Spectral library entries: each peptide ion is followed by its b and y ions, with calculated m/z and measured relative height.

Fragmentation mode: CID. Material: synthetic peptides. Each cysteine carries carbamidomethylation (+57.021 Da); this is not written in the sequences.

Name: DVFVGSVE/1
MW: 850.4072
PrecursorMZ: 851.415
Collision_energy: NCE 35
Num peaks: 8
362.171 8 b3
391.182 5 y4
461.239 16 b4
490.251 32 y5
518.261 16 b5
605.293 32 b6
637.319 30 y6
704.361 100 b7

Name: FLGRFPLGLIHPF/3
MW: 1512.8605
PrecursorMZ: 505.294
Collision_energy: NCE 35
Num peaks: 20
261.160 6 b2
263.139 4 y2
342.197 2 y6^2
359.705 4 b6^2
400.198 1 y3
416.247 13 b7^2
444.758 4 b8^2
447.266 2 y8^2
474.282 2 b4
513.282 3 y4
520.800 1 y9^2
557.842 1 b10^2
598.851 1 y10^2
621.351 2 b5
626.366 8 y5
627.361 100 y11^2
683.388 18 y6
718.404 3 b6
796.472 1 y7
831.488 1 b7

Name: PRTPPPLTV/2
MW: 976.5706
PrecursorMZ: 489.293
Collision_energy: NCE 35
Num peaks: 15
219.134 27 y2
254.161 2 b2
275.161 2 b5^2
323.687 9 b6^2
332.218 2 y3
355.209 5 b3
380.229 15 b7^2
429.271 2 y4
430.753 100 b8^2
526.324 3 y5
549.314 3 b5
623.376 5 y6
724.424 2 y7
759.451 55 b7
860.499 4 b8

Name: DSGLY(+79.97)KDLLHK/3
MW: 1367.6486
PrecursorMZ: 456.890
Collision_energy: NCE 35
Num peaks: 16
203.066 8 b2
255.674 12 y4^2
260.088 2 b3
284.172 2 y2
313.187 1 y5^2
373.172 2 b4
397.256 5 y3
430.165 4 b7^2
486.707 2 b8^2
498.749 18 y7^2
510.340 4 y4
555.291 10 y8^2
583.802 100 y9^2
611.779 5 b10^2
627.318 5 y10^2
859.323 4 b7

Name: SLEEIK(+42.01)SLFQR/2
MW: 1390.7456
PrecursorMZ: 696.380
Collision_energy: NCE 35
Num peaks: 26
201.123 2 b2
303.178 18 y2
325.685 3 y5^2
330.166 6 b3
371.703 2 b6^2
415.219 3 b7^2
450.246 97 y3
459.209 10 b4
467.279 2 y7^2
471.761 6 b8^2
531.801 10 y8^2
545.295 4 b9^2
563.330 18 y4
572.293 24 b5
596.322 33 y9^2
609.324 7 b10^2
650.362 100 y5
742.398 42 b6
820.468 53 y6
829.430 9 b7
933.552 18 y7
942.514 35 b8
1062.594 17 y8
1089.583 24 b9
1191.637 7 y9
1217.641 27 b10

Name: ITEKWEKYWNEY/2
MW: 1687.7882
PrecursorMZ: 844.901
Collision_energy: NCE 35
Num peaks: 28
311.124 3 y2
344.182 8 b3
425.167 19 y3
458.250 1 b7^2
472.277 22 b4
516.227 1 y7^2
539.782 2 b8^2
609.267 2 y8^2
611.246 23 y4
632.822 11 b9^2
658.356 53 b5
673.314 26 y9^2
689.843 42 b10^2
737.836 30 y10^2
754.364 86 b11^2
774.309 25 y5
787.398 84 b6
788.359 61 y11^2
902.404 61 y6
915.493 44 b7
1031.447 58 y7
1078.557 64 b8
1217.526 100 y8
1264.636 66 b9
1345.621 16 y9
1378.679 17 b10
1474.664 8 y10
1507.722 1 b11